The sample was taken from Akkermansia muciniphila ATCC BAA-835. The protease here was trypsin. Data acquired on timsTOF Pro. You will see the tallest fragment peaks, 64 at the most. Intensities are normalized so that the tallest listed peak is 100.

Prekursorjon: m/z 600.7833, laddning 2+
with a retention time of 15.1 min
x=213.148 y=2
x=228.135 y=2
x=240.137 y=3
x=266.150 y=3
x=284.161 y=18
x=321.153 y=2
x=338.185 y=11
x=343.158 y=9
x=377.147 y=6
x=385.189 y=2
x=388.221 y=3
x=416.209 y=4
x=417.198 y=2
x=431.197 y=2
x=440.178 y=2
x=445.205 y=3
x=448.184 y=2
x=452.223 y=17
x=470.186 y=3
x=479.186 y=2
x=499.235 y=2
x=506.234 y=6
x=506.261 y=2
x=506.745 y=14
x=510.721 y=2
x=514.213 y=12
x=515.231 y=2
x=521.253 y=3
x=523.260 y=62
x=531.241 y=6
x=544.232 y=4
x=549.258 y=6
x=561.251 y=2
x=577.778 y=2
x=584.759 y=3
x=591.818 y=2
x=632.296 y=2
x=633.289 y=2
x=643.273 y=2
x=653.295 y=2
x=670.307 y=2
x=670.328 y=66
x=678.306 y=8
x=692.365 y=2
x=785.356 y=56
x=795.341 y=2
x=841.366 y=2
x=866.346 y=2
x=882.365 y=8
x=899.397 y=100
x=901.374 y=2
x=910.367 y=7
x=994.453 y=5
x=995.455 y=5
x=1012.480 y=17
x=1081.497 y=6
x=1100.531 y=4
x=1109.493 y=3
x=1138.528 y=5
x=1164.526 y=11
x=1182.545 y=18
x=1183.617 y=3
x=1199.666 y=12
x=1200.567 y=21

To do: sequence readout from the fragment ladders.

Taking the precursor at m/z 600.7833 with its charge of 2+, we get a neutral mass of 1199.552 Da.

Here is the y series, read from the C-terminus and starting from water plus a proton (19.018):
y2 338.185: +319.167 = a gap that may be R + Y (this step gives no order)
y3 452.223: +114.038 = N
y4 523.260: +71.037 = A
y5 670.328: +147.068 = F
y6 785.356: +115.028 = D
y7 899.397: +114.041 = N
y8 1012.480: +113.083 = L/I
What is left from the last y ion to MH+: 188.08 = a gap that may be G + M, or S + T (this step gives no order)

b fragments, read from the N-terminus, starting with one proton (1.007):
b 416.209: +415.202 = a stretch that the mass alone does not identify
b 531.241: +115.032 = D
b 678.306: +147.065 = F

Partial sequence: <188.08>LNDFAN<319.167>. Each L may be isoleucine.

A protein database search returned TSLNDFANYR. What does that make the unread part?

188.08 = TS (calculated 188.080)
319.167 = YR (calculated 319.164)
Calculated mass 1199.557 Da; observed 1199.552 Da.

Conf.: 99%
Matched peaks: y(2) 338.185 | y(3) 452.223 | y(4) 523.260 | y(5) 670.328 | y(6) 785.356 | y(7) 899.397 | y(8) 1012.480 | y(8)(2+) 506.745 | b(4) 416.209 | b(5) 531.241 | b(6) 678.306 | y(2)-17 321.153 | y(4)-17 506.234 | y(5)-17 653.295 | y(7)-17 882.365 | y(8)-17 995.455 | y(9)-18 1081.497 | b(3)-18 284.161 | b(5)-17 514.213 | a(4) 388.221 | prec 1200.567 | int. LN 228.135 | int. LND 343.158 | int. NDF 377.147 | int. NDFA 448.184